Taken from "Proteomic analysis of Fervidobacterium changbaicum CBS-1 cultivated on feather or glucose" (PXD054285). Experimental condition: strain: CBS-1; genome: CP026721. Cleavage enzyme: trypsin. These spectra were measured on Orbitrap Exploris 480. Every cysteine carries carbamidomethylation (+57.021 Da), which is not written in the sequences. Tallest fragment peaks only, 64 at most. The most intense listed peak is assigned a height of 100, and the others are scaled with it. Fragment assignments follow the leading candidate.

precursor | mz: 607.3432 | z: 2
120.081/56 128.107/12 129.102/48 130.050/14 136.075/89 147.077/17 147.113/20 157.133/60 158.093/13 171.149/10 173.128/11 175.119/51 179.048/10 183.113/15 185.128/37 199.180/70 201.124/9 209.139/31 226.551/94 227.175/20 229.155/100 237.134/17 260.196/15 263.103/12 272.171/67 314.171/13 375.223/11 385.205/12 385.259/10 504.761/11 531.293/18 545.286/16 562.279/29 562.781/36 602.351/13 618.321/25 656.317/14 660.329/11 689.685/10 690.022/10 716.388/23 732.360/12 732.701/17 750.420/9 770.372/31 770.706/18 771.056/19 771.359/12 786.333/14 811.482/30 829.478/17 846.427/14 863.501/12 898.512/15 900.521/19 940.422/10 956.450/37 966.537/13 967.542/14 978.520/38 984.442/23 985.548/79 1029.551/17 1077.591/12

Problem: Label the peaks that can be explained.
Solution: y1 +K = 147.113; y2 +L = 260.196; y3 +D = 375.223; y6 +AGV = 602.351; y7 +N = 716.388; y8 +I = 829.478; y9 +A = 900.521; y10 +E = 1029.551; b2 +AL = 185.128; b3 +E = 314.171; b4 +A = 385.205; y1-H2O = 129.102; a2 = 157.133

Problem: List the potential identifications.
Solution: ALEAINAGVDLK
ID confidence: 0.99

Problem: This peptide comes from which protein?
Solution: Beta-glucosidase (CBS1_08175, A0ABX5QTI7), residues 379 to 390.